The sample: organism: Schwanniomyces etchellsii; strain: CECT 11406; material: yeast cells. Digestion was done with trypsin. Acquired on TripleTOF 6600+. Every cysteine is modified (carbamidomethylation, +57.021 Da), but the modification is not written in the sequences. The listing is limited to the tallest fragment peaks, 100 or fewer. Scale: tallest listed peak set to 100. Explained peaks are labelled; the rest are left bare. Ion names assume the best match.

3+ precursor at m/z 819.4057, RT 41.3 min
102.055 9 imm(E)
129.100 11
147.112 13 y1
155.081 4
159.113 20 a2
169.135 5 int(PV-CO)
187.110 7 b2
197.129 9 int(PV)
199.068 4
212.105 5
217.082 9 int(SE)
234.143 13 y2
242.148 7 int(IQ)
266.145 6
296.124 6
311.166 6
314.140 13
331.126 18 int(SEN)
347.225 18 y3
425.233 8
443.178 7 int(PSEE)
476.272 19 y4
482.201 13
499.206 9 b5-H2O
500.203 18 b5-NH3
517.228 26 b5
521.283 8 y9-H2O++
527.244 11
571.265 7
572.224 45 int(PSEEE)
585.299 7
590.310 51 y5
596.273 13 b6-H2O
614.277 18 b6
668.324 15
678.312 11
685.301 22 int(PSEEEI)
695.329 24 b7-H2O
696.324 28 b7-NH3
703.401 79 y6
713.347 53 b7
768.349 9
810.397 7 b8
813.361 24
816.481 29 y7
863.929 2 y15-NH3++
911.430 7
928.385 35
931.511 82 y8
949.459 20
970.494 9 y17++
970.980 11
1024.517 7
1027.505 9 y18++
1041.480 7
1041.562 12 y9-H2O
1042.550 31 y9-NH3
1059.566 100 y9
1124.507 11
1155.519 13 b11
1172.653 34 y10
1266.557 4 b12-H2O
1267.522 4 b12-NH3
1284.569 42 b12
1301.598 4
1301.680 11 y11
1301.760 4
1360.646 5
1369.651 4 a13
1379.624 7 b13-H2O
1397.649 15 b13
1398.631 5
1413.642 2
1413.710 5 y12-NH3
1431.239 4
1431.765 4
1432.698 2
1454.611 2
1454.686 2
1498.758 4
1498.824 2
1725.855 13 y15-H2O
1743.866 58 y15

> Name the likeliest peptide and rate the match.
* SVSENPVPSEEEIQDILNELSK, 99%